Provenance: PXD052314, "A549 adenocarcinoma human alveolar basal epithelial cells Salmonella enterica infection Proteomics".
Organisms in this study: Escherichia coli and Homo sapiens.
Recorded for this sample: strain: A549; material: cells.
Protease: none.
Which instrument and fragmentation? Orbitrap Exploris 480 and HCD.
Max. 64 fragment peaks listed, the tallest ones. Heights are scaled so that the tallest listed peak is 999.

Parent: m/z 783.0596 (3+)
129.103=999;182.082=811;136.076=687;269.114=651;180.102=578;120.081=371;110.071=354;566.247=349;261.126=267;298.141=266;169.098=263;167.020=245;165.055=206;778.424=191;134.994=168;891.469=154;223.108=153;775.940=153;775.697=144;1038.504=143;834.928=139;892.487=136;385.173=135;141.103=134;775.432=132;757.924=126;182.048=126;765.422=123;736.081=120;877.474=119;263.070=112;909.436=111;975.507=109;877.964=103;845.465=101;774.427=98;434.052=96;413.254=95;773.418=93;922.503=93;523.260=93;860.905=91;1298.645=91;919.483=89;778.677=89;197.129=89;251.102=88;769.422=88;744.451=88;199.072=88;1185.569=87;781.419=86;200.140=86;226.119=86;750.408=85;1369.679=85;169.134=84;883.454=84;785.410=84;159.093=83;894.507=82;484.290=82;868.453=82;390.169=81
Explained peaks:
182.082: y1 +Y
269.114: y2 +S
566.247: y5 +PAE
261.126: b2 +LM[Oxidation]
390.169: b3 +E
1038.504: b9
1185.569: b10 +F
1298.645: b11 +L
1369.679: b12 +A
834.928: b15(2+) +KGN
891.469: b16(2+) +I
975.507: b18(2+) +PA
251.102: y2-H2O
197.129: b2-CH4SO
298.141: internal PAE
385.173: internal PAES
413.254: internal KGNI
120.081: Imm-F
136.076: Imm-Y
Ranked matches:
#1 LM[Oxidation]EGSYNKVFLAKGNIPAESY, probability 99%
Modified residues: oxidation on M2; Calculated mass: 2346.1566 Da; Bond coverage: 11 of 20; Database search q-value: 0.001; Organism: Homo sapiens; Neutral mass: 2346.157 Da